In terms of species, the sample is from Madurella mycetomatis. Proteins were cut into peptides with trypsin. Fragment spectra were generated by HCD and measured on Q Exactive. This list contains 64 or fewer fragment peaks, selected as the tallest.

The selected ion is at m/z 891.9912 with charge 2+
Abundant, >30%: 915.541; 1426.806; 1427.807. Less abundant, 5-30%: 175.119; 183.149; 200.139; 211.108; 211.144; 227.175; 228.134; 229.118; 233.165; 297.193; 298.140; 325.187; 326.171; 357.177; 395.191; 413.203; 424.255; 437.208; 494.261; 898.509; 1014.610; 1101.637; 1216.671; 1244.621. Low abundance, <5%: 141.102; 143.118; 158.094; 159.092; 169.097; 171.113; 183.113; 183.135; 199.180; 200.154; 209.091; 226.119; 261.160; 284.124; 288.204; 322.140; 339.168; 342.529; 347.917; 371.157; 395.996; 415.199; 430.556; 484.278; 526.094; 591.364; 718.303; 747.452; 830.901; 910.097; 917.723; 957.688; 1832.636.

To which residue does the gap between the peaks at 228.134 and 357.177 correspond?
With a residue mass of 129.043, glutamate (E) matches the gap of 129.043.

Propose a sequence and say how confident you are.
NLEPLDSVPAGVVFGIR
ID confidence: confident, 99%

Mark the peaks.
141.102 internal PA-CO | 143.118 internal GI-CO | 158.094 y1-NH3 | 169.097 internal PA | 171.113 internal GI | 175.119 y1 | 183.149 internal PL-CO | 200.139 a2 | 211.108 b2-NH3 | 211.144 internal PL | 226.119 internal PAG | 228.134 b2 | 229.118 internal LD | 288.204 y2 | 325.187 internal VPAG | 326.171 internal PLD | 339.168 b3-H2O | 357.177 b3 | 413.203 internal PLDS | 424.255 internal PAGVV | 591.364 y5 | 747.452 y7 | 898.509 y9-NH3 | 915.541 y9 | 1014.610 y10 | 1101.637 y11 | 1216.671 y12 | 1426.806 y14 | 1427.807 y14 13C

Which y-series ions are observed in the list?
y1, y2, y5, y7, y9, y10, y11, y12 and y14.

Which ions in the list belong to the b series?
b2 and b3.

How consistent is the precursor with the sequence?
The m/z calculates to 891.9911, so the error is +0.1 ppm.

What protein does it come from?
Elongation factor 2 (MMYC01_207782, A0A175VW71), residues 559 to 575; the same sequence is also encoded elsewhere (other genes: 1).